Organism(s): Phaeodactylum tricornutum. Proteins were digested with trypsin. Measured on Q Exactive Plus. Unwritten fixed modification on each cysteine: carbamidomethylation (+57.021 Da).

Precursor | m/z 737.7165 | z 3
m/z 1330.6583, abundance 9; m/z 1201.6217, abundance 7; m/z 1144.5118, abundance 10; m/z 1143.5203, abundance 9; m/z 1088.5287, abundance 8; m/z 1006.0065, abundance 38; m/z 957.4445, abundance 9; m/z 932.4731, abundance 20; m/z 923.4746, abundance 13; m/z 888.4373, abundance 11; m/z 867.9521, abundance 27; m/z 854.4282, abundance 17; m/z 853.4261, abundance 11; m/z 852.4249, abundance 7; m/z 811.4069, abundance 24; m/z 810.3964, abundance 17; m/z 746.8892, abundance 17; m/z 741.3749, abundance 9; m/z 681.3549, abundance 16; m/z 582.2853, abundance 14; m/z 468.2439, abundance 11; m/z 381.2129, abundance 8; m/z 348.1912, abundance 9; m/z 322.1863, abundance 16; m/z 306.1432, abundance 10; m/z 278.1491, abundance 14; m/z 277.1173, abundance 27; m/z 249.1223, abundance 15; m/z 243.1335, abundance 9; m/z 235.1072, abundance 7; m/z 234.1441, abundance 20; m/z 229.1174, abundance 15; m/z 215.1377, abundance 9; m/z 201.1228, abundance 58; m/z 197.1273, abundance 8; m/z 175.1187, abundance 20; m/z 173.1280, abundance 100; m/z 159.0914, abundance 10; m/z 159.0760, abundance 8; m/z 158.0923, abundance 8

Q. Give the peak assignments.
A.
y2 +SK: 234.1441
y3 +F: 381.2129
y4 +S: 468.2439
y5 +N: 582.2853
y6 +V: 681.3549
y7 +E: 810.3964
y8 +I: 923.4746
y14^2: 746.8892
y15^2 +E: 811.4069
y16^2 +I: 867.9521
y17^2 +E: 932.4731
y18^2 +F: 1006.0065
b2 +SI: 201.1228
b3 +F: 348.1912
a2: 173.1280
int. EI-28: 215.1377
int. EV: 229.1174
int. SF: 235.1072
int. EI: 243.1335
int. FE-28: 249.1223
int. FE: 277.1173

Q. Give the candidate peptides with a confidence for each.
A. SIFEIEGARDVAIEVNSFSK - secure

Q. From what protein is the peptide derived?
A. Aminotransferase class I/classII large domain-containing protein (PHATRDRAFT_22909, B7G959), residues 266 to 285.

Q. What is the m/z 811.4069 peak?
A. m/z: 811.4069 | Ion: y15^2 | Description: the last 15 residues (EGARDVAIEVNSFSK), charge 2+

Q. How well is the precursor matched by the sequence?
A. Error in ppm: +2.6 (calculated m/z 737.7146).